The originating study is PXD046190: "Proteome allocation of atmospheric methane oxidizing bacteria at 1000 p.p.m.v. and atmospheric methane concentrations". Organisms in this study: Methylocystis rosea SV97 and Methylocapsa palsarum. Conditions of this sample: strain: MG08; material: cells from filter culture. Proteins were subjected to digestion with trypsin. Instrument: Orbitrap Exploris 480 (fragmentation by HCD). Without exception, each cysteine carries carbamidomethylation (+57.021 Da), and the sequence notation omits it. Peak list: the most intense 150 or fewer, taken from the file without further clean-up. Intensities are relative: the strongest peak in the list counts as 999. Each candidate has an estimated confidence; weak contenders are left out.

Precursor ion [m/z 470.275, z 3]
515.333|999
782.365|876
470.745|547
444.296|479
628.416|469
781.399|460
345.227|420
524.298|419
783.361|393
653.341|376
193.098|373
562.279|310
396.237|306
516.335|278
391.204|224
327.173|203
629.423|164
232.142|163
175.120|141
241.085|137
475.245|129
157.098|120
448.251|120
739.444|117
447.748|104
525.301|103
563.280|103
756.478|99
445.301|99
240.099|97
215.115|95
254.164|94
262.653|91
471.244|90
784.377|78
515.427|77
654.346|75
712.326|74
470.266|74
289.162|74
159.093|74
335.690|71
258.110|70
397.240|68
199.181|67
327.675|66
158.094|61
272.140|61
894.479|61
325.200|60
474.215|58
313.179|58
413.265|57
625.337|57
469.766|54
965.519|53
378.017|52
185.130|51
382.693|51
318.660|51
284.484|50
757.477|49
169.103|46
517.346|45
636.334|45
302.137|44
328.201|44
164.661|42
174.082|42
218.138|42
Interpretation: RPAAQEQLAVLGR
Posterior probability: 99%
Molecular formula: C60H105N21O18
Calculated monoisotopic mass: 1407.7946 Da
Explained intensity: 60%
Bond coverage: 11 of 12
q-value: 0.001
Observed mass: 1407.803 Da
Annotation:
y1-NH3: 158.094
y1: 175.120
int. LA: 185.130
y2-NH3: 215.115
y2: 232.142
int. QE-H2O: 240.099
b2: 254.164
int. QE: 258.110
b5^2: 262.653
b6-NH3^2: 318.660
b3: 325.200
b6^2: 327.173
b6^2 13C: 327.675
y3-NH3: 328.201
y3: 345.227
b7-NH3^2: 382.693
b7^2: 391.204
b4: 396.237
b4 13C: 397.240
y4: 444.296
y4 13C: 445.301
b8^2: 447.748
y5: 515.333
y5 13C: 516.335
b5: 524.298
b5 13C: 525.301
y6: 628.416
y6 13C: 629.423
b6: 653.341
b6 13C: 654.346
y7-NH3: 739.444
y7: 756.478
y7 13C: 757.477
b7: 781.399
b8: 894.479
b9: 965.519